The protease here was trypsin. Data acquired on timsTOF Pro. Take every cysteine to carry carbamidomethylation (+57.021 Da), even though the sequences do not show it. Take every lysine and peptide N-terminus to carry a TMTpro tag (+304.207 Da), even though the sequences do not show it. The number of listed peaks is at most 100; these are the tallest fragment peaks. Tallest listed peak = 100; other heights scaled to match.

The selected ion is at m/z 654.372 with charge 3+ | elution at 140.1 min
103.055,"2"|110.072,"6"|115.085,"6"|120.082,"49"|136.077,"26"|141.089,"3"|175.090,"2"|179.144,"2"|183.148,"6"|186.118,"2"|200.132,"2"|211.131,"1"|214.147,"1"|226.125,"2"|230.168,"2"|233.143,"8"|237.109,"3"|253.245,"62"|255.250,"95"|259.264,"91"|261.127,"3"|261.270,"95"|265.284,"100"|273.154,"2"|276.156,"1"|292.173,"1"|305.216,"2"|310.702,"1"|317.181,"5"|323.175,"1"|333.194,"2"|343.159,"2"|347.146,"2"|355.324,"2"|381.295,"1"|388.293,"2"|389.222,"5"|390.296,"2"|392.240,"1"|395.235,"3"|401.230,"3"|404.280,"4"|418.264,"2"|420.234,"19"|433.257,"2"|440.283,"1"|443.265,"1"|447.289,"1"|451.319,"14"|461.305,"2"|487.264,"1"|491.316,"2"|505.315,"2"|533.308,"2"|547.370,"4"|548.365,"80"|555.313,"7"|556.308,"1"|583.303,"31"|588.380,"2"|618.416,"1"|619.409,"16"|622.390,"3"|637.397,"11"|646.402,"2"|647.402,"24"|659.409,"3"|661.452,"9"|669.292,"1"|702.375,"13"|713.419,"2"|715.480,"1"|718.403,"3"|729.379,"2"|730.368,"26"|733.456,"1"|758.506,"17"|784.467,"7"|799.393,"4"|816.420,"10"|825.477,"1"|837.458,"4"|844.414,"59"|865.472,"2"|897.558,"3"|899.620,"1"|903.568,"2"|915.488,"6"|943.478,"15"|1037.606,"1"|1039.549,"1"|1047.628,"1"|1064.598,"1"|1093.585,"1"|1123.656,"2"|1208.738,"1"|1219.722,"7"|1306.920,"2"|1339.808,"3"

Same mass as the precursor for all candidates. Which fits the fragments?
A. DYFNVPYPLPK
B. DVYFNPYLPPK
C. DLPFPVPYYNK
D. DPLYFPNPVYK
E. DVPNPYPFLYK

Final answer: A, DYFNVPYPLPK. The number of matched b and y ions is 9 for A, 5 for B, 2 for C, 2 for D and 2 for E.

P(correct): 99%
Peak assignments:
m/z 120.082: immonium F
m/z 136.077: immonium Y
m/z 392.240: a1
m/z 420.234: b1
m/z 451.319: y1
m/z 548.365: y2
m/z 555.313: a2
m/z 583.303: b2
m/z 661.452: y3
m/z 702.375: a3
m/z 730.368: b3
m/z 758.506: y4
m/z 816.420: a4
m/z 844.414: b4
m/z 915.488: a5
m/z 943.478: b5